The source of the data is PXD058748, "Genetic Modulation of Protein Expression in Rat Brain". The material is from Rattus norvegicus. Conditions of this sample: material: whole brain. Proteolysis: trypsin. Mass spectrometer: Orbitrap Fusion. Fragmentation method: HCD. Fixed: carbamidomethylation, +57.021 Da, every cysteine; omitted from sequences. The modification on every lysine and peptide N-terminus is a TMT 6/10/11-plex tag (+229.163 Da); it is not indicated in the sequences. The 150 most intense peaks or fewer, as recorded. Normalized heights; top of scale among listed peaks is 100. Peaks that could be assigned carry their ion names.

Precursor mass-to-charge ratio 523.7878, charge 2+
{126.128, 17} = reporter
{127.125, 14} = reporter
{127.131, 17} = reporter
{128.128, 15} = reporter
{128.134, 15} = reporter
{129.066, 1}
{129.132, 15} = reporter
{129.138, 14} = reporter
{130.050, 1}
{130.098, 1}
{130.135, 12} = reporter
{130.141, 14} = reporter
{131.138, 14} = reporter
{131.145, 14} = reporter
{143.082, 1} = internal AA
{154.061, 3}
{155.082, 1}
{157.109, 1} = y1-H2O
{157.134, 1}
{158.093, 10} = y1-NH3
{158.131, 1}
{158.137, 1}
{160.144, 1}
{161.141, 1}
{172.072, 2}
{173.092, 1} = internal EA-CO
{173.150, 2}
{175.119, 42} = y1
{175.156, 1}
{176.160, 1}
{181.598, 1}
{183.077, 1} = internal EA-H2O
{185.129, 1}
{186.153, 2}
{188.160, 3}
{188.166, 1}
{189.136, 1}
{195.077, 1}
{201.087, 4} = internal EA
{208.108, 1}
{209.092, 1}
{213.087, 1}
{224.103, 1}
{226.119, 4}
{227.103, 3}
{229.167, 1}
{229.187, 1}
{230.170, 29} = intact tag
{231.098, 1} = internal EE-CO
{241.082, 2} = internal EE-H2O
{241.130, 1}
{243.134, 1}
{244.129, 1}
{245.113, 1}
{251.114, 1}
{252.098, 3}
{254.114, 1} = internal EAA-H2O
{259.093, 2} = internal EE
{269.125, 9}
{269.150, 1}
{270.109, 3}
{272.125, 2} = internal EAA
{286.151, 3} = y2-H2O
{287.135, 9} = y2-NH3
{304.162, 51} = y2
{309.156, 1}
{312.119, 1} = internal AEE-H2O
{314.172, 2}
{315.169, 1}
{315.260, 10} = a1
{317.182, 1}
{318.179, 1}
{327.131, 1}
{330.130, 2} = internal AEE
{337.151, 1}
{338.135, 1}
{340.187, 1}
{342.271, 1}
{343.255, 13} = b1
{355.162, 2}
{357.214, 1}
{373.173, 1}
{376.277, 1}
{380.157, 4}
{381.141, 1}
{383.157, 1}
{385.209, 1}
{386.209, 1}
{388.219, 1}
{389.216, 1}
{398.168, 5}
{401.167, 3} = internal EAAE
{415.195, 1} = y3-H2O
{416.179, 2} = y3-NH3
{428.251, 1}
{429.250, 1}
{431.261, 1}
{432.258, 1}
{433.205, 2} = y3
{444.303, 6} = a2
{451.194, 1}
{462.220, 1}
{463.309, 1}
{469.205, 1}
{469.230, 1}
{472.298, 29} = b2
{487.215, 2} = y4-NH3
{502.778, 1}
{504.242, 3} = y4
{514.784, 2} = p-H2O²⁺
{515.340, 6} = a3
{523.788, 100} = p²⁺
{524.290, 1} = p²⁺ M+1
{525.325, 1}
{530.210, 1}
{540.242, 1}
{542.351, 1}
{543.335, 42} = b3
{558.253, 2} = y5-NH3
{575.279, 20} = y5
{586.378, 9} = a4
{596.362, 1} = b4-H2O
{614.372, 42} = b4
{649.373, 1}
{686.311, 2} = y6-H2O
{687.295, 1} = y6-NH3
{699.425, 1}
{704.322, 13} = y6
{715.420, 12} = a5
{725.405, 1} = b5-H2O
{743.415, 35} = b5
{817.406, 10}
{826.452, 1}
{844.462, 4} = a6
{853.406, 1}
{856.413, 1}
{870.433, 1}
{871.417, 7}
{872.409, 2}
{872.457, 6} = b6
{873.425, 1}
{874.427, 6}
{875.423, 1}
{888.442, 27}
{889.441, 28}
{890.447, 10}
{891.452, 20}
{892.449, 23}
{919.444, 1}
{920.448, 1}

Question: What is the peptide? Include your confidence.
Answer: LEAAEER
ID confidence: 99%

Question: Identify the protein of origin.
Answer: Stathmin-3 (Stmn3, Q9JHU6), residues 89 to 95; it is shared, with other genes numbering 6.

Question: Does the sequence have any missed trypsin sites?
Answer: None.